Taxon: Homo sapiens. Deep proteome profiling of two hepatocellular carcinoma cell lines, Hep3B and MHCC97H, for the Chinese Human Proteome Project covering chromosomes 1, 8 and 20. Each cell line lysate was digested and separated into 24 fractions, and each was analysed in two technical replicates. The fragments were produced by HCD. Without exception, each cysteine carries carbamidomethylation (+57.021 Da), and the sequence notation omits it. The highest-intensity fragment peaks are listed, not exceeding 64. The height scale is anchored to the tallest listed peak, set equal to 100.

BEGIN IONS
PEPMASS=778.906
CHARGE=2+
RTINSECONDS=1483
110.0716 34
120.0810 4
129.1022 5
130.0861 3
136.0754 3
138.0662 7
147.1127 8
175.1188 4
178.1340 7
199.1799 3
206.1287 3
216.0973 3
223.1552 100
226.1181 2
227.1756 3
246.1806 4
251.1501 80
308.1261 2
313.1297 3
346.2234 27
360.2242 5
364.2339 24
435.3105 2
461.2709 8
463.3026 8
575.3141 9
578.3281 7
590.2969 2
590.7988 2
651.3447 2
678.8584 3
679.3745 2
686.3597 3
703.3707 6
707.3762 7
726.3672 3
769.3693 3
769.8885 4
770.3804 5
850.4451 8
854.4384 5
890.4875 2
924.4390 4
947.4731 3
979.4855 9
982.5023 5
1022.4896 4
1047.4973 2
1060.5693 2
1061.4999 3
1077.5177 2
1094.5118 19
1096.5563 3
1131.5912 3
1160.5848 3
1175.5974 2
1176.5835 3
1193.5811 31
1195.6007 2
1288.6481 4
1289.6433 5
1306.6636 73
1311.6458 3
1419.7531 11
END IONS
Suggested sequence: HIIVDEFQNTNVK
Posterior probability: 0.99
Mods: none
Matched intensity: 85%
Cleavages seen: 12 of 12
Protein match: Glutathione reductase, mitochondrial (GSR, P00390)
Location: 356-368
Measured neutral mass: 1555.797 Da
Residues the ladder does not order: none
Annotated peaks: 147.1127 y1 +K | 246.1806 y2 +V | 360.2242 y3 +N | 461.2709 y4 +T | 575.3141 y5 +N | 703.3707 y6 +Q | 850.4451 y7 +F | 979.4855 y8 +E | 1094.5118 y9 +D | 1193.5811 y10 +V | 1306.6636 y11 +I | 1419.7531 y12 +I | 251.1501 b2 +HI | 364.2339 b3 +I | 463.3026 b4 +V | 578.3281 b5 +D | 707.3762 b6 +E | 854.4384 b7 +F | 982.5023 b8 +Q | 1311.6458 b11 +NTN | 129.1022 y1-H2O | 130.0861 y1-NH3 | 1288.6481 y11-H2O | 1289.6433 y11-NH3 | 346.2234 b3-H2O | 590.2969 b10-H2O++ | 223.1552 a2 | 435.3105 a4 | 679.3745 a6 | 199.1799 int(II-CO) | 216.0973 int(NT) | 227.1756 int(II) | 110.0716 imm(H) | 120.0810 imm(F) | 590.7988 b10-H2O++ M+1